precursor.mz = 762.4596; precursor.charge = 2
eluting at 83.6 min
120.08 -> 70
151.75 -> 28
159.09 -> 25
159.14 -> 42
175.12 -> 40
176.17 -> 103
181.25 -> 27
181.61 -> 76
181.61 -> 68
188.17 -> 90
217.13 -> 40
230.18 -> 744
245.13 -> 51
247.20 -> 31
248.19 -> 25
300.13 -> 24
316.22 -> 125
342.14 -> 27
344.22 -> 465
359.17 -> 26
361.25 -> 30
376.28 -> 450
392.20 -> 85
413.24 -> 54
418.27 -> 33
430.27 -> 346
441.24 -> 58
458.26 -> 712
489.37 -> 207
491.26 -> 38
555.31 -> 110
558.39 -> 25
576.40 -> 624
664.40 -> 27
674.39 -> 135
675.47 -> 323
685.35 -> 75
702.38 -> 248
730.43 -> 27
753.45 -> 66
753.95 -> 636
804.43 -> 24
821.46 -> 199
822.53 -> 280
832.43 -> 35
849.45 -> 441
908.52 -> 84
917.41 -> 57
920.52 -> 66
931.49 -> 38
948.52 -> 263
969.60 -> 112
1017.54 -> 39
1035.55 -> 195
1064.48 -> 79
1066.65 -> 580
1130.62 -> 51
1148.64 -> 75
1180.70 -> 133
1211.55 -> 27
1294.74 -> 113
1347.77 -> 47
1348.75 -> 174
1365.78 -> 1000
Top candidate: (tmt)-NNPFFVSLK(tmt) - 99%
Mods: a TMT 6/10/11-plex tag on the N-terminus and a TMT 6/10/11-plex tag on K9
Matched intensity: 70%
Backbone bonds with an ion: 8 of 8
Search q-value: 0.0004
Protein: Ribose import binding protein RbsB (rbsB, P02925)
Location: 37-45
Species: Escherichia coli
Peptide ends: one end was not made by the enzyme
Ions assigned: 458.26 = b2, 753.95 = precursor-NH3++, 576.40 = y3, 1066.65 = y7, 344.22 = b1, 376.28 = y1, 849.45 = b5, 430.27 = a2, 675.47 = y4, 822.53 = y5, 948.52 = b6, 702.38 = b4, 489.37 = y2, 821.46 = a5, 1035.55 = b7, 674.39 = a4, 1180.70 = y8, 316.22 = a1, 969.60 = y6, 555.31 = b3, 392.20 = internal PFF, 1148.64 = b8, 685.35 = b4-NH3, 120.08 = F immonium, 920.52 = a6, 753.45 = precursor-H2O++, 441.24 = b2-NH3, 245.13 = internal PF, 1130.62 = b8-H2O, 217.13 = internal PF-CO, 1017.54 = b7-H2O, 931.49 = b6-NH3, 832.43 = b5-NH3, 359.17 = internal NPF, 558.39 = y3-H2O

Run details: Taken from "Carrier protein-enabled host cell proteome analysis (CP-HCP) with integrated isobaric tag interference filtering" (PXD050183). Organism(s): Escherichia coli. Recorded for this sample: strain: DH5-alpha; material: cell lysate digest; medium: LB broth. Cleavage enzyme: trypsin. Fragmentation: HCD; instrument: Orbitrap Fusion.